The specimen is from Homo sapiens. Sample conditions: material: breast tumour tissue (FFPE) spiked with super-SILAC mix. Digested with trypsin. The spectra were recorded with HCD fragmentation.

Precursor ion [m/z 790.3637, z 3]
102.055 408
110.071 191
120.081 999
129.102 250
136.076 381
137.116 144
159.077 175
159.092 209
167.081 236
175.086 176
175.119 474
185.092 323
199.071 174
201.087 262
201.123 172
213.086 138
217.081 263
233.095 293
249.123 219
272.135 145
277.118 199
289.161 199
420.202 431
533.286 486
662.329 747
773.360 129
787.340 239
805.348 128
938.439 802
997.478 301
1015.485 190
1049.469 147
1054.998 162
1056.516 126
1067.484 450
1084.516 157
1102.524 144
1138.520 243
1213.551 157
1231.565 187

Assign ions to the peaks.
175.12  y1 +R
289.16  y2 +N
420.20  y3 +M
533.29  y4 +I
662.33  y5 +E
938.44  y7 +FE
1067.48  y8 +E
1138.52  y9 +A
997.48  y17(2+)
1055.00  y18(2+) +D
805.35  b7
1015.49  b9 +PL
1102.52  b10 +S
1231.57  b11 +E
272.14  y2-NH3
773.36  y6-H2O
1049.47  y8-H2O
787.34  b7-H2O
1084.52  b10-H2O
1213.55  b11-H2O
102.06  a1
233.10  a2
199.07  int(DT-H2O)
201.09  int(EA)
201.12  int(LS)
217.08  int(DT)
249.12  int(EF-CO)
277.12  int(EF)
120.08  immonium F

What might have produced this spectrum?
- EMDTARTPLSEAEFEEIMNR (0.99)

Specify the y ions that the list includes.
y1, y2, y3, y4, y5, y7, y8, y9, y17 and y18.